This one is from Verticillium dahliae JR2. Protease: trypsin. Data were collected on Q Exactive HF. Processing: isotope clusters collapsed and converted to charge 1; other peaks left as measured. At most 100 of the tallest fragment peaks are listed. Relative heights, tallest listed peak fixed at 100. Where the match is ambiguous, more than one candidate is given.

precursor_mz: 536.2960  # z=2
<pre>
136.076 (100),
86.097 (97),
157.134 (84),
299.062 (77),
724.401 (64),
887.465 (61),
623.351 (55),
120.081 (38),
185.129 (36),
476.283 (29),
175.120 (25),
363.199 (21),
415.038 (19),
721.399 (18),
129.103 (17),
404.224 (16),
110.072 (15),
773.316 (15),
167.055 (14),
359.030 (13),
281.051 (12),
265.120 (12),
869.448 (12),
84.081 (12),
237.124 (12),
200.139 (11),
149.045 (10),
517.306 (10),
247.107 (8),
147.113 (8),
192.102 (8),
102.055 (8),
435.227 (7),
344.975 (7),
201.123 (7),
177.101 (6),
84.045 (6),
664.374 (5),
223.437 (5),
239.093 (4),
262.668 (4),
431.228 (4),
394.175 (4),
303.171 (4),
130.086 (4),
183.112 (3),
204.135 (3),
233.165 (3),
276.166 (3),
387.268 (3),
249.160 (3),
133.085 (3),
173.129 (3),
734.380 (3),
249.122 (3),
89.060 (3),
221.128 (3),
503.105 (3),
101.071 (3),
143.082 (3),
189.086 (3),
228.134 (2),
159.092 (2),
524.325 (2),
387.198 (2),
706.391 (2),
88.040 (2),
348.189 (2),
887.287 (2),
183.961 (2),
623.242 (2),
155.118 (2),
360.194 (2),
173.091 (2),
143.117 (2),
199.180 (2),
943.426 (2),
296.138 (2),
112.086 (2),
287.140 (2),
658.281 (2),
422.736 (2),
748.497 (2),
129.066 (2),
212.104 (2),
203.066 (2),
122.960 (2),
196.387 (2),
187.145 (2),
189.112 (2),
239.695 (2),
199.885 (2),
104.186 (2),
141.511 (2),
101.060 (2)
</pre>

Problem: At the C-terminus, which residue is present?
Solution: Arginine (R)

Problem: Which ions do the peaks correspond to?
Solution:
- y1 +R, 175.120
- y2 +T, 276.166
- y3 +S, 363.199
- y4 +I, 476.283
- y5 +F, 623.351
- y6 +T, 724.401
- y7 +Y, 887.465
- b2 +AL, 185.129
- b3 +Y, 348.189
- y5-H2O²⁺, 303.171
- y6-H2O, 706.391
- y7-H2O, 869.448
- y7-H2O²⁺, 435.227
- b4-H2O, 431.228
- a2, 157.134
- internal IS-CO, 173.129
- internal IS-H2O, 183.112
- internal ST, 189.086
- internal IS, 201.123
- internal TF-CO, 221.128
- internal YT-CO, 237.124
- internal YT-H2O, 247.107
- internal TF, 249.122
- internal YT, 265.120
- imm(L/I), 86.097
- imm(R-NH3), 112.086
- imm(F), 120.081
- imm(Y), 136.076

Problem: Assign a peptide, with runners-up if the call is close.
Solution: ALYTFISTR [near certain]

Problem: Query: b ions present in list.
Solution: b2 and b3.

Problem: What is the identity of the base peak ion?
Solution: For m/z 136.076, the assignment is imm(Y): the immonium ion of tyrosine.

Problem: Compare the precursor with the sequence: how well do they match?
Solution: Error in ppm: +1.3 (calculated m/z 536.2953).

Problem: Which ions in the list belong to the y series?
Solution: y1, y2, y3, y4, y5, y6 and y7.